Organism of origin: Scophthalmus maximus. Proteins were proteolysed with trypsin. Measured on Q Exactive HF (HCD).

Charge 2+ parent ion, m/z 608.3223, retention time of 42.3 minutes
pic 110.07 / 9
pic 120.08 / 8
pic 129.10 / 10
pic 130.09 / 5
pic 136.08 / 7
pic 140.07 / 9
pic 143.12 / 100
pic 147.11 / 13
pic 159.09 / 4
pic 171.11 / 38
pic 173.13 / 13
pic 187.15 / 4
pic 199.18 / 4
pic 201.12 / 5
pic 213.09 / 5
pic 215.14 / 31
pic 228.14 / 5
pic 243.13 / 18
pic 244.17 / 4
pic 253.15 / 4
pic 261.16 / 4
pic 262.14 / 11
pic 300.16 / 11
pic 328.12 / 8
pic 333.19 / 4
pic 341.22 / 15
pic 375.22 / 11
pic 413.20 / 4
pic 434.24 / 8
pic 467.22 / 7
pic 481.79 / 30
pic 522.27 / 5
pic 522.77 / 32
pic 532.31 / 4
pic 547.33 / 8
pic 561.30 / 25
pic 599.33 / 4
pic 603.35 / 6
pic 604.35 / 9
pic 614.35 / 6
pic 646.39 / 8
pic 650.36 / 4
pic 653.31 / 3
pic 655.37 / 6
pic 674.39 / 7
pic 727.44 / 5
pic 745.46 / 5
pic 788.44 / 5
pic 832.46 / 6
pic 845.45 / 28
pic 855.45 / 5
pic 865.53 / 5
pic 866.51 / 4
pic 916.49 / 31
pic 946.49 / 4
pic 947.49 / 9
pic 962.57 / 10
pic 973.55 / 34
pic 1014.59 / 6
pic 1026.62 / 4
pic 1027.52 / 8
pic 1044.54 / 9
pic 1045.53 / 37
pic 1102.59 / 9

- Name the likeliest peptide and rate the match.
  1. GIEAGNIWLDK [99%]

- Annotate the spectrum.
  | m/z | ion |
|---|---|
| 129.10 | y1-H2O |
| 130.09 | y1-NH3 |
| 143.12 | a2 |
| 147.11 | y1 |
| 159.09 | immonium W |
| 171.11 | b2 |
| 228.14 | internal NI |
| 262.14 | y2 |
| 300.16 | b3 |
| 375.22 | y3 |
| 561.30 | y4 |
| 674.39 | y5 |
| 788.44 | y6 |
| 845.45 | y7 |
| 916.49 | y8 |
| 1027.52 | y9-H2O |
| 1045.53 | y9 |
Probable co-eluting peptide: LEGGNVVLTWK (2+), giving b2 243.13, y2 333.19, y3 434.24, y4 547.33, y5 646.39, y6 745.46, y9 973.55, y10 1102.59